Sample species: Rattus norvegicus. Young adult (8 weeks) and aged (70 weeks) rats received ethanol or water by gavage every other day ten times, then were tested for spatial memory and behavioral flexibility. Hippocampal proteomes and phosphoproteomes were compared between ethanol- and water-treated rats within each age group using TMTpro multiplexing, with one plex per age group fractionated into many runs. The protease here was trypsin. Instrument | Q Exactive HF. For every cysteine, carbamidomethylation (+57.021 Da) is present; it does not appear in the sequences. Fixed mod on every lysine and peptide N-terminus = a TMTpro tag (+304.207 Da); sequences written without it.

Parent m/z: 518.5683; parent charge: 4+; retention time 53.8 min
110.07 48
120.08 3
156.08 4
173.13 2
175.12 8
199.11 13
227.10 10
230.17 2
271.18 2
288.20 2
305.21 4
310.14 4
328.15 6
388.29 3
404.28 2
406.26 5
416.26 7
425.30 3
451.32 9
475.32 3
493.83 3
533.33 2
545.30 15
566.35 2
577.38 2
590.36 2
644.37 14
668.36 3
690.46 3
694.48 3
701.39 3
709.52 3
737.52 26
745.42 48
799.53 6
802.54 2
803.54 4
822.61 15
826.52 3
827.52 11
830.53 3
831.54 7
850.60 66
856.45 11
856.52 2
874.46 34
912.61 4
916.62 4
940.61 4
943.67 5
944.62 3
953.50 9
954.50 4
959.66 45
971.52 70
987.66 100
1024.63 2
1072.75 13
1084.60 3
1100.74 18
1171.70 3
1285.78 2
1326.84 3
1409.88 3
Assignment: KIHLPETVEQLR
Reliability: 99%
Other candidates: nothing close
Elemental formula: C81[13C]14H161N21[15N]4O25
Precursor error: -0.3 ppm
Protein: Peripheral plasma membrane protein CASK (Cask, Q62915)
Observed mass: 2070.244 Da
Termini: one end was not made by the enzyme
Stretches of unproven order: none
Fragment matches:
110.07: Imm-H
175.12: y1
199.11: int. PE-CO
227.10: int. PE
271.18: y2-NH3
288.20: y2
305.21: intact tag
310.14: int. PET-H2O
328.15: int. PET
416.26: y3
545.30: y4
644.37: y5
709.52: a1
737.52: b1
745.42: y6
822.61: a2
850.60: b2
856.45: y7-H2O
874.46: y7
953.50: y8-H2O
954.50: y8-NH3
959.66: a3
971.52: y8
987.66: b3
1072.75: a4
1084.60: y9
1100.74: b4
1326.84: b6
1409.88: b7-H2O